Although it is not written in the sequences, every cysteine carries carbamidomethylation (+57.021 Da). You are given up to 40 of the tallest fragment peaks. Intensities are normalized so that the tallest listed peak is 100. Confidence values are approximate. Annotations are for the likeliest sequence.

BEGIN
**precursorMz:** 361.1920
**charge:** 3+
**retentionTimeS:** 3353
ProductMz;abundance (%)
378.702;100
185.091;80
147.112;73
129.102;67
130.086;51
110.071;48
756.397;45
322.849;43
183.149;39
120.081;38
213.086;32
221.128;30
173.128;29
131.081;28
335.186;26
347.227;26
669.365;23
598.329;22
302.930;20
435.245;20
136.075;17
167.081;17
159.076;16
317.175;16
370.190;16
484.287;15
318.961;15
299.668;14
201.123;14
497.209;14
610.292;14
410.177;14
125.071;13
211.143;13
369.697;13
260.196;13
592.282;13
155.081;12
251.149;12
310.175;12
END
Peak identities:
y7²⁺: 378.702
a2: 185.091
y1: 147.112
y1-H2O: 129.102
y1-NH3: 130.086
immonium H: 110.071
y7: 756.397
y9³⁺: 322.849
int PL-CO: 183.149
b2: 213.086
int LS-CO: 173.128
int SA-CO: 131.081
y6²⁺: 335.186
y3: 347.227
y6: 669.365
y5: 598.329
y8²⁺: 435.245
int SA: 159.076
y7-NH3²⁺: 370.190
y4: 484.287
y5²⁺: 299.668
int LS: 201.123
int SANH: 410.177
int PL: 211.143
y7-H2O²⁺: 369.697
y2: 260.196
ID: DPLSANHSLK, 99%
Theoretical neutral mass: 1080.5564 Da
Mass error: -2.0 ppm
Explained intensity: 78%
Backbone bonds with an ion: 9 of 9
Protein: Serine/threonine-protein kinase PAK 2 (PAK2, Q13177)
Residues: 29-38
Species: Homo sapiens
Observed mass: 1080.554 Da
Order not shown by the fragments: none

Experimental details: Species sampled: Homo sapiens. The sample: material: colorectal tissue, microdissected cells (FFPE); clinical group: normal mucosa. The enzyme used for digestion was trypsin. Fragmentation | HCD.